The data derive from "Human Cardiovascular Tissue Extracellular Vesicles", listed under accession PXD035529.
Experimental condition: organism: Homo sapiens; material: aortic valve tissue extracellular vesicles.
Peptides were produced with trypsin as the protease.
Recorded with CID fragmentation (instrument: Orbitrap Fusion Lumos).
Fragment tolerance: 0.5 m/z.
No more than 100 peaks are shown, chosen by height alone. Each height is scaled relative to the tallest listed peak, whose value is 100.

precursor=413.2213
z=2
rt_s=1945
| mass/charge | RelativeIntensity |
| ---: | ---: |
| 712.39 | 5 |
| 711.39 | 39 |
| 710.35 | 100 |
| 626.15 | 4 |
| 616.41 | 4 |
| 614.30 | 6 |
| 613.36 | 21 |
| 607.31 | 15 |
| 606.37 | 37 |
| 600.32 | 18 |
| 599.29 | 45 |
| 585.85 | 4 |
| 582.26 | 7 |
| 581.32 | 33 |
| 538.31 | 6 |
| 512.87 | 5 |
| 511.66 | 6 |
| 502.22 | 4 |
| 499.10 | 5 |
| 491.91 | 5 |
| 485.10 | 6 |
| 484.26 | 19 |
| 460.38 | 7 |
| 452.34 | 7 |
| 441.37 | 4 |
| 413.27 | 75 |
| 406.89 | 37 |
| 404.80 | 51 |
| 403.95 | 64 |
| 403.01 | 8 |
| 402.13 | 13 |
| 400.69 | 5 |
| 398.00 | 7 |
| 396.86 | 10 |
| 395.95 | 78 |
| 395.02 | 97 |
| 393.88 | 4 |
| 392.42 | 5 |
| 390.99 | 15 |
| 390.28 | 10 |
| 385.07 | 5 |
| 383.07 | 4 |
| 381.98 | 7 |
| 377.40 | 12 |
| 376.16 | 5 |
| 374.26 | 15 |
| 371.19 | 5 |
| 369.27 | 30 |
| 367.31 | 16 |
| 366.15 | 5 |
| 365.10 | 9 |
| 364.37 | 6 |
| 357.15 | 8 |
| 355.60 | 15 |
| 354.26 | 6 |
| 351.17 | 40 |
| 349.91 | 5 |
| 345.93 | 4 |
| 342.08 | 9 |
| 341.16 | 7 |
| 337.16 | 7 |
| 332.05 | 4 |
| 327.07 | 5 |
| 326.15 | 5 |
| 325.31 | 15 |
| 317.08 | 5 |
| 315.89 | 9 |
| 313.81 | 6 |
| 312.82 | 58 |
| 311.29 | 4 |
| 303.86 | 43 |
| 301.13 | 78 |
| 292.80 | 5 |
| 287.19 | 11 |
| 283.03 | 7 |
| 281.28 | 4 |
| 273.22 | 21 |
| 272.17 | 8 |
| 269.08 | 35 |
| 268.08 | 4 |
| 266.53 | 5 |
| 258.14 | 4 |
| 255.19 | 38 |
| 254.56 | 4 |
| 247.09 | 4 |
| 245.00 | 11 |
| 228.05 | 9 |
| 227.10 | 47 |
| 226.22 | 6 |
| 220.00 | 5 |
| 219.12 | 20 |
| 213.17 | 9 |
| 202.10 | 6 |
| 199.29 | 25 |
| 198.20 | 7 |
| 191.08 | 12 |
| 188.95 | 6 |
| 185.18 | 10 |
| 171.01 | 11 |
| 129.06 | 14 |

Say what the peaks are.
245.00 y2 +EP; 374.26 y3 +E; 502.22 y4 +Q; 599.29 y5 +P; 227.10 b2 +LL; 452.34 b4 +PQ; 581.32 b5 +E; 710.35 b6 +E; 199.29 a2; 403.95 parent-H2O++; 600.32 y5 iso1; 711.39 b6 iso1

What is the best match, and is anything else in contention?
LLPQEEP (0.98)

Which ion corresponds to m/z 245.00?
Peak at m/z 245.00, assigned y2: the last 2 residues (EP), charge 1+.

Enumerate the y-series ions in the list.
y2, y3, y4 and y5.

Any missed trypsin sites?
No site was missed.